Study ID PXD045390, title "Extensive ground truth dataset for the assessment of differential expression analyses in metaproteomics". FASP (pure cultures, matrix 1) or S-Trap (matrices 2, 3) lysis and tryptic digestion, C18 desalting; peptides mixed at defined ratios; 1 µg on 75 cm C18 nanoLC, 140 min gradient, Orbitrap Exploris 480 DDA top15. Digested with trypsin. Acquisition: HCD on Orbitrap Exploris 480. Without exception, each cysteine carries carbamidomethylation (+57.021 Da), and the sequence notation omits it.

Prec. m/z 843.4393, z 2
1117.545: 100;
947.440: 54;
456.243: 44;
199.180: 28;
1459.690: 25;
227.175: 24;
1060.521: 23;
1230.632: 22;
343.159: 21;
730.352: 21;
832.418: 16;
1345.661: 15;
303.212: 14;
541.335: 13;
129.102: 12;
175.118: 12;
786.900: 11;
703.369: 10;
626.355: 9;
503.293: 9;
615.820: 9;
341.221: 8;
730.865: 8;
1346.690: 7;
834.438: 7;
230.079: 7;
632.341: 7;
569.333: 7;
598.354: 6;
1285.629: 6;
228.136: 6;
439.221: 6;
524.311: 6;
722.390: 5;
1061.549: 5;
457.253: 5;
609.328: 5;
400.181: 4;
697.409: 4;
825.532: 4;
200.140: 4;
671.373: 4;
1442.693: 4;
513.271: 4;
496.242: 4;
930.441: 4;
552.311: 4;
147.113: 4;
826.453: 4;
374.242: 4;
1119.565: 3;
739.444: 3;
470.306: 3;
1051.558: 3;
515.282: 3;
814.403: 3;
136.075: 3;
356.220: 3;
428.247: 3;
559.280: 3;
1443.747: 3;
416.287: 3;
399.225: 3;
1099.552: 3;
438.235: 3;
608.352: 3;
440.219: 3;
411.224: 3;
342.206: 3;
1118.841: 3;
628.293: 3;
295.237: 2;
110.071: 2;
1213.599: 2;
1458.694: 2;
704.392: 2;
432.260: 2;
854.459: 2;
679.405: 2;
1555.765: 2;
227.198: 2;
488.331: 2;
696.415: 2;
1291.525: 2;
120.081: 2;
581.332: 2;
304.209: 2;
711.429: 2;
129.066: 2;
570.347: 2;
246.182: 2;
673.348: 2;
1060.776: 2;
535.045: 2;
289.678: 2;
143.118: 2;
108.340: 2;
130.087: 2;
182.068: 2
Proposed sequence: ILNDLGIDEAEAEKR
Confidence: secure
Formula: C71H120N20O27
Calculated monoisotopic mass: 1684.8632 Da
Bond coverage: 14 of 14
Residues whose order the peaks leave open: none
Matched peaks:
175.118 y1
199.180 a2
200.140 internal LN-CO
227.175 b2
228.136 internal LN
230.079 internal ND
303.212 y2
341.221 b3
343.159 internal LND
399.225 internal DLGI
400.181 internal NDLG
428.247 a4
432.260 y3
438.235 b4-H2O
439.221 b4-NH3
456.243 b4
503.293 y4
541.335 a5
552.311 b5-NH3
559.280 y10^2+
569.333 b5
598.354 a6
608.352 b6-H2O
609.328 b6-NH3
615.820 y11^2+
626.355 b6
632.341 y5
703.369 y6
730.352 y13^2+
739.444 b7
786.900 y14^2+
814.403 y7-H2O
832.418 y7
834.438 p-H2O^2+
854.459 b8
947.440 y8
1060.521 y9
1099.552 y10-H2O
1117.545 y10
1213.599 y11-NH3
1230.632 y11
1345.661 y12
1442.693 y13-NH3
1459.690 y13
1555.765 y14-NH3